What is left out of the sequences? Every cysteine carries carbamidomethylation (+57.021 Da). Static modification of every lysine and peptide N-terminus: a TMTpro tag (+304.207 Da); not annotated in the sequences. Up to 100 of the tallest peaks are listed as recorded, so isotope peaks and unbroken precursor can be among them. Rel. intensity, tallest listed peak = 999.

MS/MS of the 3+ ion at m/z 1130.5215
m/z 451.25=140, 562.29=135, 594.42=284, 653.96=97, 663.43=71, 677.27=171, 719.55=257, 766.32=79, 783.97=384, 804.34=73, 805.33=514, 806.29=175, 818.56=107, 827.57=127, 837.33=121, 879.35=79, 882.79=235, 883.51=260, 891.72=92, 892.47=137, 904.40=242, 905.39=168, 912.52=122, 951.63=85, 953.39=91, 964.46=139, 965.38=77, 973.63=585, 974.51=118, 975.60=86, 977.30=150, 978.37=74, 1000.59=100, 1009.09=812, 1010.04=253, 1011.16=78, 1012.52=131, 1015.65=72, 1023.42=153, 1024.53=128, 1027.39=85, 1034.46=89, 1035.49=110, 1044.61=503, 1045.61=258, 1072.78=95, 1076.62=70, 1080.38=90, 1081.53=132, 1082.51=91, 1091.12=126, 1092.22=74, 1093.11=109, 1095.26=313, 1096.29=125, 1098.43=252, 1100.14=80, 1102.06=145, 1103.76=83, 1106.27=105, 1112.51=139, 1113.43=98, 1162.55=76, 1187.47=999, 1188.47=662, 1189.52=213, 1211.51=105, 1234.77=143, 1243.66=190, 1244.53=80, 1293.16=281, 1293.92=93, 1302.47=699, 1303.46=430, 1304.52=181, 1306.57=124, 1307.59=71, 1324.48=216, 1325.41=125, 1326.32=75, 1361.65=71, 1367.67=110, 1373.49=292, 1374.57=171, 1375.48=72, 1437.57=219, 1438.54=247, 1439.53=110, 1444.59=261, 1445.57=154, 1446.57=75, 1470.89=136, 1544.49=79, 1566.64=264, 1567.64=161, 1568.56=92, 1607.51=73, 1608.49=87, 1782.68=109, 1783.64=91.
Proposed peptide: DAAN(deam)CWTSLLESEYAADPWVQDQMQR - 95%
PTMs: deamidation on N4
Chemical formula: C140[13C]7H218N36[15N]2O50S2
Error: +3.7 ppm
Explained intensity: 63%
Bonds covered: 13 of 25
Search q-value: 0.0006
Species: Homo sapiens
Observed mass: 3388.543 Da
Order not fixed by the main ion series: D1-C5, T7-S8, S12-E13, P18-W19, Q21-R26
Ion assignments: [(805.33, "y6+"), (904.40, "y7+"), (1187.47, "y9+"), (594.42, "y9++"), (1302.47, "y10+"), (1373.49, "y11+"), (1444.59, "y12+"), (1607.51, "y13+"), (804.34, "y13++"), (912.52, "y15++"), (977.30, "y16++"), (837.33, "b5+"), (1023.42, "b6+"), (1211.51, "b8+"), (1324.48, "b9+"), (1437.57, "b10+"), (1566.64, "b11+"), (783.97, "b11++"), (1782.68, "b13+"), (891.72, "b13++"), (973.63, "b14++"), (1009.09, "b15++"), (1044.61, "b16++"), (1102.06, "b17++"), (1243.66, "b19++"), (1293.16, "b20++"), (1306.57, "b9-H2O+"), (882.79, "b13-H2O++"), (964.46, "b14-H2O++"), (1035.49, "b16-H2O++"), (1093.11, "b17-H2O++"), (562.29, "b3+ or y4+"), (677.27, "b4+ or y5+"), (806.29, "y6+ isotope"), (905.39, "y7+ isotope"), (1188.47, "y9+ isotope"), (1303.46, "y10+ isotope"), (1325.41, "b9+ isotope"), (1374.57, "y11+ isotope"), (1438.54, "b10+ isotope"), (1445.57, "y12+ isotope"), (1567.64, "b11+ isotope"), (1783.64, "b13+ isotope")]

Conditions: Species: Homo sapiens. Conditions of this sample: material: retina (macular punch inferior to fovea); mixed in multiplex: post-mortem interval 12 h and 18 h, 7 donors; fraction: high pH fraction 21% acetonitrile. The enzyme used for digestion was trypsin. Instrument: Orbitrap Eclipse, CID. The fragment scans are low resolution (about ±0.5 m/z).